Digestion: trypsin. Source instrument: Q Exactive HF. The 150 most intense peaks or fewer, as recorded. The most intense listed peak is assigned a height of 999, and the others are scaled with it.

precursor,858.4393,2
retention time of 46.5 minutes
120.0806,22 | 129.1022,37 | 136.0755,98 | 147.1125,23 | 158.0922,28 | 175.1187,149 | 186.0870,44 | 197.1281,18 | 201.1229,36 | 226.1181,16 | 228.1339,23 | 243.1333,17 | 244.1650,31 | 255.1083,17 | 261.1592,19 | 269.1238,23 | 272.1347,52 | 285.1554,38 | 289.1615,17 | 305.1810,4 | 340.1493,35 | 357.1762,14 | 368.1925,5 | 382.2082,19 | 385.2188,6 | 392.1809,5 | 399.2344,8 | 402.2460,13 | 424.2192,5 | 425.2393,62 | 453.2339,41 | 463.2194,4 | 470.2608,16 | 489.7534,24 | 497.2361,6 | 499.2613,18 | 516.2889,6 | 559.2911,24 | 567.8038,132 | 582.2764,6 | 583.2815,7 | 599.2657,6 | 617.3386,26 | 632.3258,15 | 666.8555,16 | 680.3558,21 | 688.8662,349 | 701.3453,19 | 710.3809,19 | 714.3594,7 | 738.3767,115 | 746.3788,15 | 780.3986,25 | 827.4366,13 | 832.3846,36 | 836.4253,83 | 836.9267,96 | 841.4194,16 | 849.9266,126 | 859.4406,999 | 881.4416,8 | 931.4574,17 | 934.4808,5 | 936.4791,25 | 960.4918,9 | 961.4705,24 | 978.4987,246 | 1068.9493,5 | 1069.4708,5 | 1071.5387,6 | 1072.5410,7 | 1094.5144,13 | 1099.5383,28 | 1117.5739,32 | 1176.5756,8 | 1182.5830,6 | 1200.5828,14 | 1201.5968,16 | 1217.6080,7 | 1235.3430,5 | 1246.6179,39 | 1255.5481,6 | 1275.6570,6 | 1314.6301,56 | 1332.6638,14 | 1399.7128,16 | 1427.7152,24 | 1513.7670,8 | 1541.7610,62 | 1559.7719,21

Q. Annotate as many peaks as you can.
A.
| m/z | ion |
|---|---|
| 175.12 | y1 |
| 289.16 | y2 |
| 402.25 | y3 |
| 516.29 | y4 |
| 617.34 | y5 |
| 780.40 | y6 |
| 881.44 | y7 |
| 978.50 | y8 |
| 489.75 | y8²⁺ |
| 567.80 | y9²⁺ |
| 632.33 | y10²⁺ |
| 688.87 | y11²⁺ |
| 746.38 | y12²⁺ |
| 340.15 | b3 |
| 453.23 | b4 |
| 582.28 | b5 |
| 738.38 | b6 |
| 936.48 | b8 |
| 1099.54 | b9 |
| 1200.58 | b10 |
| 1314.63 | b11 |
| 1427.72 | b12 |
| 714.36 | b12²⁺ |
| 1541.76 | b13 |
| 158.09 | y1-NH3 |
| 272.13 | y2-NH3 |
| 385.22 | y3-NH3 |
| 499.26 | y4-NH3 |
| 960.49 | y8-H2O |
| 961.47 | y8-NH3 |
| 1117.57 | y9-NH3 |
| 559.29 | y9-NH3²⁺ |
| 1246.62 | y10-NH3 |
| 680.36 | y11-NH3²⁺ |
| 1182.58 | b10-H2O |
| 197.13 | a2 |
| 425.24 | a4 |
| 710.38 | a6 |
| 1071.54 | a9 |
| 1399.71 | a12 |
| 1513.77 | a13 |
| 849.93 | precursor-NH3²⁺ |
| 228.13 | internal NL |
| 243.13 | internal IE |
| 399.23 | internal IER |
| 463.22 | internal PTYT |
| 136.08 | imm. Y |
| 1072.54 | a9 iso1 |

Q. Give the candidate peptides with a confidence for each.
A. {"[-17.0265]-QLDIERPTYTNLNR": "near certain"}

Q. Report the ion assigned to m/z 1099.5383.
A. It is b9 at m/z 1099.5383: the first 9 residues (QLDIERPTY), charge 1+.

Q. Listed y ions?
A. y1, y2, y3, y4, y5, y6, y7, y8, y9, y10, y11 and y12.

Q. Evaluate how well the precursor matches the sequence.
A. Compared with the calculated m/z (858.4392), the error amounts to +0.1 ppm.